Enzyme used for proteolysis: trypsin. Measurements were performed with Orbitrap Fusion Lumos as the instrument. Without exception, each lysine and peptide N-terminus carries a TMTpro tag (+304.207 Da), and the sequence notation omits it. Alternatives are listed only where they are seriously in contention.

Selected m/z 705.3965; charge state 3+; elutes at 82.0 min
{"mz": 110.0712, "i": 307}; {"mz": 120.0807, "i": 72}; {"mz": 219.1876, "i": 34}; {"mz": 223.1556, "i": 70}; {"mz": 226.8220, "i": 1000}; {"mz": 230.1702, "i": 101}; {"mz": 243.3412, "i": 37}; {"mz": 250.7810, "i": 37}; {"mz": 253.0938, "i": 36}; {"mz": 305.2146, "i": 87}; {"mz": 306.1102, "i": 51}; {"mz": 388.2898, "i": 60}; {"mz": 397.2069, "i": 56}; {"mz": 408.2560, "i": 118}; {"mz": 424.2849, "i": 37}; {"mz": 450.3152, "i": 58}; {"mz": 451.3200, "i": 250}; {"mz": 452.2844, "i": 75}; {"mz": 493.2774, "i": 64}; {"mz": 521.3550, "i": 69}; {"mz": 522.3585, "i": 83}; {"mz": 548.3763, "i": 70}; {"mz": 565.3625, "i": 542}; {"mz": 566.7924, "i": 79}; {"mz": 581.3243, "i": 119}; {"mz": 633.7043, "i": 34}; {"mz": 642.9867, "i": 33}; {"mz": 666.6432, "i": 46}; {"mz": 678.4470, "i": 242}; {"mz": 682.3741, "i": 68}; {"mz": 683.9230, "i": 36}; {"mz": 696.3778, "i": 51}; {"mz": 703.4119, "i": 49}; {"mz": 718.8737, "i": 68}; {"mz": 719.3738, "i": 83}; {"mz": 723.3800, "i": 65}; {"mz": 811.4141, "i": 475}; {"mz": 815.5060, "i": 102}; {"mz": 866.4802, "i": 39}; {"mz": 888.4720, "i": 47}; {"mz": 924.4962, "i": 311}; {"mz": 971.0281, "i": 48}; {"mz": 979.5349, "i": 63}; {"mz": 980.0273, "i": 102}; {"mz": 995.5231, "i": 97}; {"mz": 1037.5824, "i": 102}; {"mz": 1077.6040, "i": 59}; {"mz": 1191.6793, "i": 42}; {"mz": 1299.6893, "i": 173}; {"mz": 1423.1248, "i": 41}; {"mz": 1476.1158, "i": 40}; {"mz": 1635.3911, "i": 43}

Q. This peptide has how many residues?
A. The peptide has 12 residues.

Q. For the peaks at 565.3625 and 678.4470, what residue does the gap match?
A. Here the gap is 113.0845, a match for leucine or isoleucine (L/I) with its residue mass of 113.0841.

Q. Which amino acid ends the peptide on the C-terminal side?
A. Lysine, symbol K.

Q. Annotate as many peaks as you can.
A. 451.3200 is y1 +K; 565.3625 is y2 +N; 678.4470 is y3 +I; 815.5060 is y4 +H; 408.2560 is y4++; 1077.6040 is y6 +FD; 452.2844 is b1 +F; 581.3243 is b2 +E; 682.3741 is b3 +T; 811.4141 is b4 +E; 924.4962 is b5 +I; 1037.5824 is b6 +I; 1299.6893 is b8 +FD; 718.8737 is b9++ +H; 424.2849 is a1; 253.0938 is int(DH); 110.0712 is imm H; 120.0807 is imm F; 305.2146 is cleaved tag; 719.3738 is b9++ isotope

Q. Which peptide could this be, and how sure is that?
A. FETEIIFDHINK [firm]

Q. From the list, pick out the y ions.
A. y1, y2, y3, y4 and y6.

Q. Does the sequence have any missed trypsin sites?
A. None.

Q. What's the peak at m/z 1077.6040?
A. m/z 1077.6040 = y6; the last 6 residues (FDHINK), charge 1+.

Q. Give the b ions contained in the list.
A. b1, b2, b3, b4, b5, b6, b8 and b9.